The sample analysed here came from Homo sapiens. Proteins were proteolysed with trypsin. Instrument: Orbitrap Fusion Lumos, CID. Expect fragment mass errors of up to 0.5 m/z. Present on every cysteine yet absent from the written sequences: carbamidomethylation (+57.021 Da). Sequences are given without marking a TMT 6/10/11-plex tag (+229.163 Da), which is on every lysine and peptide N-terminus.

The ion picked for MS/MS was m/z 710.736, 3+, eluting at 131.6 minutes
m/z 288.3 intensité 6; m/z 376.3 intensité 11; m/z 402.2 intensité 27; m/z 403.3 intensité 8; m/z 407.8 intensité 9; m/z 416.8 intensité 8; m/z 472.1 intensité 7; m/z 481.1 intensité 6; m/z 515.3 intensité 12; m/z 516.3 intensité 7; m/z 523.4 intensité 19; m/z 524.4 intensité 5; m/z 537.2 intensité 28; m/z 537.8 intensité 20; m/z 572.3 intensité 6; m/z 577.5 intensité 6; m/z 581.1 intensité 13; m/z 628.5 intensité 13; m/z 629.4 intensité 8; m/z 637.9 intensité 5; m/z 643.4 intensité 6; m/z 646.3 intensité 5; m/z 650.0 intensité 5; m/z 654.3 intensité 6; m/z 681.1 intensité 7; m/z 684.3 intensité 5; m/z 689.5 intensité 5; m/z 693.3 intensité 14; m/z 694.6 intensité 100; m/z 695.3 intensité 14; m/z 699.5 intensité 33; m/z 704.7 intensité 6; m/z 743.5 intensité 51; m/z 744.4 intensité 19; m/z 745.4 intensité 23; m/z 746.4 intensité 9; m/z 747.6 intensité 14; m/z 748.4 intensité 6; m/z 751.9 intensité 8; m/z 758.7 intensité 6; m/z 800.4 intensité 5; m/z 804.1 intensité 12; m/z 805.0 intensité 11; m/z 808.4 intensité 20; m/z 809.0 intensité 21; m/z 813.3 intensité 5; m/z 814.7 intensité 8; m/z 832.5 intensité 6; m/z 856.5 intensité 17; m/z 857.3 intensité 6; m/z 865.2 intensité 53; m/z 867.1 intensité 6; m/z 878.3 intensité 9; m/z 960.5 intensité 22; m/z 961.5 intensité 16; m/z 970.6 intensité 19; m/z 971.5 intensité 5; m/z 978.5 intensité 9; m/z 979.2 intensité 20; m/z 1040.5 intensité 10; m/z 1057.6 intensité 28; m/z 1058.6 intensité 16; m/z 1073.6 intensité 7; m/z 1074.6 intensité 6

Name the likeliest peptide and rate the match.
1. TLDSVSQISNIDLLNLR	99%

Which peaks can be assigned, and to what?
[(288.3, "y2"), (402.2, "y3"), (515.3, "y4"), (628.5, "y5"), (743.5, "y6"), (856.5, "y7"), (970.6, "y8"), (1057.6, "y9"), (650.0, "y11(2+)"), (693.3, "y12(2+)"), (646.3, "b4"), (745.4, "b5"), (832.5, "b6"), (960.5, "b7"), (1073.6, "b8"), (537.2, "b8(2+)"), (581.1, "b9(2+)"), (637.9, "b10(2+)"), (694.6, "b11(2+)"), (751.9, "b12(2+)"), (808.4, "b13(2+)"), (865.2, "b14(2+)"), (978.5, "b16(2+)"), (403.3, "y3+i"), (744.4, "y6+i"), (746.4, "b5+i"), (857.3, "y7+i"), (961.5, "b7+i"), (971.5, "y8+i"), (1058.6, "y9+i"), (1074.6, "b8+i")]

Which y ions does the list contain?
y2, y3, y4, y5, y6, y7, y8, y9, y11 and y12.

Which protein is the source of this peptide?
Kinesin-like protein KIF20B (KIF20B, Q96Q89), residues 994 to 1010.

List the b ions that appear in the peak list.
b4, b5, b6, b7, b8, b9, b10, b11, b12, b13, b14 and b16.